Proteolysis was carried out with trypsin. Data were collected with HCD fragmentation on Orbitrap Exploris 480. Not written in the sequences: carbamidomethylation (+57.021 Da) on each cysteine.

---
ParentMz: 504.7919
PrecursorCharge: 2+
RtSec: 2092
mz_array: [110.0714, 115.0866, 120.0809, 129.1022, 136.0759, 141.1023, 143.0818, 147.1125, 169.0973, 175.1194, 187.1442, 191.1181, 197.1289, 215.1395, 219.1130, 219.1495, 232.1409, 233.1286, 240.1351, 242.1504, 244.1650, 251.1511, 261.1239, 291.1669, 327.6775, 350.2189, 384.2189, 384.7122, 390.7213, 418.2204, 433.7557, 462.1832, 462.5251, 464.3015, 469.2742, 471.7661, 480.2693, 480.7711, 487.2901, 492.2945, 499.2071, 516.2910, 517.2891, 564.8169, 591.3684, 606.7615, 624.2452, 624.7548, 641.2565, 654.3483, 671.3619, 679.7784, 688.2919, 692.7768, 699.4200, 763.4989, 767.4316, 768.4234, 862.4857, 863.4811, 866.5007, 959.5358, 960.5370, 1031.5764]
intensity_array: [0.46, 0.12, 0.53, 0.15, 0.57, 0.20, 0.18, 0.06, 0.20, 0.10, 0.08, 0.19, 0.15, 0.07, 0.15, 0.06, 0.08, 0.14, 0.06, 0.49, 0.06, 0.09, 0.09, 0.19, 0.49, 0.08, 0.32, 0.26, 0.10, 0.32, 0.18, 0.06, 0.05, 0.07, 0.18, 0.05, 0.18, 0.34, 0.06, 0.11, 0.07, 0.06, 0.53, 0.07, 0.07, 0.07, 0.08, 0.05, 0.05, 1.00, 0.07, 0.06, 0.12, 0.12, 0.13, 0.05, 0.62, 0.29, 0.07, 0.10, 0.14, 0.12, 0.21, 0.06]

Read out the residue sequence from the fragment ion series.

A neutral mass of 1007.569 Da follows from the precursor at m/z 504.7919 with charge 2+.

y series read C-terminus first; origin at water plus a proton (19.018):
y1 175.1194: +156.1016 = R
y2 232.1409: +57.0215 = G
y3 418.2204: +186.0795 = W
y4 517.2891: +99.0687 = V
y5 654.3483: +137.0592 = H
y6 767.4316: +113.0833 = L/I
y7 866.5007: +99.0691 = V
From: last y ion; to: whole peptide (MH+); difference: 142.08 = a gap consistent with A + A

b ions read from the N-terminal end; the starting point is a proton (1.007):
b2 143.0818: +142.0745 = a gap consistent with A + A
b3 242.1504: +99.0686 = V
b5 492.2945: +250.1441 = possibly H + L/I
b6 591.3684: +99.0739 = V
From the end of the b ladder to the whole peptide (MH+, less water): 399.20 = an unassigned stretch

Result: [142.0745 Da]VLHVWGR, incomplete where a mass is shown. L stands for leucine or isoleucine, which have the same mass.

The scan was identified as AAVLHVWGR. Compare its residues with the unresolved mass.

- AA: calculated 142.074, observed 142.0745
Calculated mass 1007.566 Da; observed 1007.569 Da.

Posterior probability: 99%
Interpreted peaks: 654.3483 = y5 | 767.4316 = y6 | 517.2891 = y4 | 327.6775 = y5^2 | 242.1504 = b3 | 110.0714 = imm. H | 384.2189 = y6^2 | 418.2204 = y3 | 469.2742 = y8^2 | 143.0818 = b2 | 433.7557 = y7^2 | 866.5007 = y7 | 115.0866 = a2 | 492.2945 = b5 | 175.1194 = y1 | 251.1511 = int. LH | 232.1409 = y2 | 350.2189 = int. VLH | 591.3684 = b6 | 464.3015 = a5